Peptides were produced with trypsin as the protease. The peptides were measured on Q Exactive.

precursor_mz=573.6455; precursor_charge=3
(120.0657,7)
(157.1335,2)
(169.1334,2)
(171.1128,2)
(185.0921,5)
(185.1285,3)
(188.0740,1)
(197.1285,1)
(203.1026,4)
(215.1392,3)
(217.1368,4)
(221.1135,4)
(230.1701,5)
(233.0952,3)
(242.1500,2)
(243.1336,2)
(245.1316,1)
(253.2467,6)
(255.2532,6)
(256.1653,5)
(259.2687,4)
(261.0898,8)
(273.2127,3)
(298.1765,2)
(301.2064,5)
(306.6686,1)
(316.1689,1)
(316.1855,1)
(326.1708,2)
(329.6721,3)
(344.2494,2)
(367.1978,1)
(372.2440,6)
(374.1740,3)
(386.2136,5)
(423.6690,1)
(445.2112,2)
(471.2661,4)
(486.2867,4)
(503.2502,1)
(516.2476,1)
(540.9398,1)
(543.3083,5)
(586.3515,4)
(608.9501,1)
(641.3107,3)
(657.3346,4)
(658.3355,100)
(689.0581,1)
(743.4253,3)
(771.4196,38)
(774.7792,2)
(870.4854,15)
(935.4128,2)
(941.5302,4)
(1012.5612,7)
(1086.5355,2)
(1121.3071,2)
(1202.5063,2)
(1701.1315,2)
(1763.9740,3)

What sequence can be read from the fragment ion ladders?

The precursor is at m/z 573.6455, its charge is 3+, and its neutral mass is 1717.915 Da.

Stepping through the b ions from the N-terminus, beginning from a proton (1.007):
b1 301.2064: +300.1991 = A with the terminal +229.16
b2 372.2440: +71.0376 = A
b3 486.2867: +114.0427 = N
b4 543.3083: +57.0216 = G
b5 658.3355: +115.0272 = D
b6 771.4196: +113.0841 = L/I
b7 870.4854: +99.0658 = V
b8 941.5302: +71.0448 = A
b9 1012.5612: +71.0310 = A
How far from the last b ion to MH+ minus water? 688.35 = a gap of unknown composition

So far the sequence reads [TMT6plex]-AANGDLVAA[688.35], with masses in place of the unread parts. Leu and Ile weigh the same, so both are written L.

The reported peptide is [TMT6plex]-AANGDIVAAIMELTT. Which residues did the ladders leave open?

IMELTT weighs 688.347, for the gap of 688.35.
Whole peptide: calculated 1717.912 Da, measured 1717.915.

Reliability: firm
Peaks accounted for:
y1: 120.0657
AI-CO internal: 157.1335
VA internal: 171.1128
AI internal: 185.1285
LT-H2O internal: 197.1285
y2-H2O: 203.1026
LT internal: 215.1392
IM-CO internal: 217.1368
y2: 221.1135
tag ion: 230.1701
ME-CO internal: 233.0952
VAA internal: 242.1500
EL internal: 243.1336
IM internal: 245.1316
AAI internal: 256.1653
ME internal: 261.0898
a1: 273.2127
b1: 301.2064
AIM internal: 316.1689
y3-H2O: 316.1855
a2: 344.2494
b2: 372.2440
IME internal: 374.1740
AIME internal: 445.2112
b3: 486.2867
b4: 543.3083
b5-NH3: 641.3107
b5: 658.3355
a6: 743.4253
b6: 771.4196
b7: 870.4854
b8: 941.5302
b9: 1012.5612